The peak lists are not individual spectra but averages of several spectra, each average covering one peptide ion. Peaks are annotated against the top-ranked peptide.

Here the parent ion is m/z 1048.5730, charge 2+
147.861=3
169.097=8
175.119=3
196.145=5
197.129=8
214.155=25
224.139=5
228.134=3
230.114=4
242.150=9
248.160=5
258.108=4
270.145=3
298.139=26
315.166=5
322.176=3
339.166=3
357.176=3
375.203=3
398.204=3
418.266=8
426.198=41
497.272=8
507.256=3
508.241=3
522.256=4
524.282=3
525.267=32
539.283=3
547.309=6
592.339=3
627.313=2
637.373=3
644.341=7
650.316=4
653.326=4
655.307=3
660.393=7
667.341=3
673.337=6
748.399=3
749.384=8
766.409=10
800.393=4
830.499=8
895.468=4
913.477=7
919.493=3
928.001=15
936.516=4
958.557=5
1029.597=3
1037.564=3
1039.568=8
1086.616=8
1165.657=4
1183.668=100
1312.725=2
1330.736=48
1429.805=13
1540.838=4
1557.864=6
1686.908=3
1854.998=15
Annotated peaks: [(248.160, "y(2) +TK"), (418.266, "y(4) +GL"), (547.309, "y(5) +E"), (660.393, "y(6) +L"), (830.499, "y(8) +GL"), (958.557, "y(9) +Q"), (1029.597, "y(10) +A"), (1086.616, "y(11) +G"), (1183.668, "y(12) +P"), (592.339, "y(12)²⁺"), (1330.736, "y(13) +F"), (1429.805, "y(14) +V"), (1557.864, "y(15) +Q"), (1686.908, "y(16) +E"), (1854.998, "y(18) +PA"), (928.001, "y(18)²⁺"), (242.150, "b(2) +QI"), (539.283, "b(5) +PAE"), (667.341, "b(6) +Q"), (766.409, "b(7) +V"), (913.477, "b(8) +F"), (1165.657, "y(12)-H2O"), (1312.725, "y(13)-H2O"), (1540.838, "y(15)-NH3"), (919.493, "y(18)-NH3²⁺"), (224.139, "b(2)-H2O"), (322.176, "b(3)-NH3"), (522.256, "b(5)-NH3"), (650.316, "b(6)-NH3"), (748.399, "b(7)-H2O"), (749.384, "b(7)-NH3"), (895.468, "b(8)-H2O"), (214.155, "a(2)"), (1039.568, "precursor-H2O²⁺"), (169.097, "PA internal"), (228.134, "QV internal"), (230.114, "EQ-CO internal"), (258.108, "EQ internal"), (298.139, "PAE internal"), (339.166, "EQV-H2O internal"), (357.176, "EQV internal"), (375.203, "QVF internal"), (426.198, "PAEQ internal"), (524.282, "PGAQGL internal"), (525.267, "PAEQV internal")]
ID: QIPAEQVFPGAQGLLEGLTK, probability 99%
Molecular formula: C95H154N24O29; Explained intensity: 86%; From protein: Protease 4 (sppA, P08395); Protein positions: 248-267; Residues whose order the peaks leave open: Q1-I2, P3-A4, G13-L14, G17-L18, T19-K20

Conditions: organism=Escherichia coli. The method of fragmentation was HCD.